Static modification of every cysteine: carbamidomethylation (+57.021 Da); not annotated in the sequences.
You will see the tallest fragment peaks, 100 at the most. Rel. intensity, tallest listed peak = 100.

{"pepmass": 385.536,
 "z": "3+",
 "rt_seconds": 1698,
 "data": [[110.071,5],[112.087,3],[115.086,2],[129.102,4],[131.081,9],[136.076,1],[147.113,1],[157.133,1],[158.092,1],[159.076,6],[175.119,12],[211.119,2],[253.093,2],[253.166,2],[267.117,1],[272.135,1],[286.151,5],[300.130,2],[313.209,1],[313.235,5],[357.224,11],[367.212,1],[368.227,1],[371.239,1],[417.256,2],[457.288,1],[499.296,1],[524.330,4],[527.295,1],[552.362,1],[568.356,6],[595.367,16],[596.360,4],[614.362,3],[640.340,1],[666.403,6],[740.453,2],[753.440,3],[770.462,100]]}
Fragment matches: no assignments
Candidate peptides: not identified
Neutral mass: 1153.586 Da

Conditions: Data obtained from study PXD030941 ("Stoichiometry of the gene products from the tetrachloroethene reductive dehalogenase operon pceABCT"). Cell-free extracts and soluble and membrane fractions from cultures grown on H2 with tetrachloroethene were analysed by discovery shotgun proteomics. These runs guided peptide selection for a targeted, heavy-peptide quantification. Proteins were cut into peptides with trypsin. The mass spectrometer was Orbitrap Exploris 480.